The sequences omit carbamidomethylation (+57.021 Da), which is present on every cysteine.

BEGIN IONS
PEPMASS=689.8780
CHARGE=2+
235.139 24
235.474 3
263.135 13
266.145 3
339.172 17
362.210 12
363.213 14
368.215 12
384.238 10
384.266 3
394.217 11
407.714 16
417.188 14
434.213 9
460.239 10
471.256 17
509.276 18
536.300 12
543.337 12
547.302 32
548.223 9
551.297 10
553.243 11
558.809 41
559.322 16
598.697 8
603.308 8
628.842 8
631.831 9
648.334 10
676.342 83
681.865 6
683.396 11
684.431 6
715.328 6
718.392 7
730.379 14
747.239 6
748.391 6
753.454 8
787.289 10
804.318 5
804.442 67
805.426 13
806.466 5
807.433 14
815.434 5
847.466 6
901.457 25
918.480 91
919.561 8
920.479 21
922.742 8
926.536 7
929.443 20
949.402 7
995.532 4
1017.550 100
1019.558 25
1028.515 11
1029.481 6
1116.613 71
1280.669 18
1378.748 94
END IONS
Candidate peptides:
1. VYVVNKEICVR [99%]
Modifications: only the fixed ones
Mass error: -1.7 ppm
Share of listed intensity explained: 59%
Cleavages seen: 7 of 10
Precursor neutral mass: 1377.741 Da
Order not shown by the fragments: V1-Y2, C9-R11
Annotated peaks: y3 434.21, y4 547.30, y5 676.34, y6 804.44, y7 918.48, y8 1017.55, y8^2 509.28, y9 1116.61, y9^2 558.81, b2 263.14, b3 362.21, y3-17 417.19, y7-17 901.46, y10-17^2 631.83, b7-17 815.43, p 1378.75, internal VNKE 471.26

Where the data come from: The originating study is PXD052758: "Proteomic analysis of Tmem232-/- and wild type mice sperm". Source organism: Mus musculus. Conditions of this sample: material: sperm from caudal epididymis; time: 8 weeks old; multiplexed genotypes: Tmem232 knockout and wild type. Proteolysis was carried out with trypsin. The peptides were measured on timsTOF Pro. Fragment peaks have been charge-reduced to 1+ wherever their charge could be determined.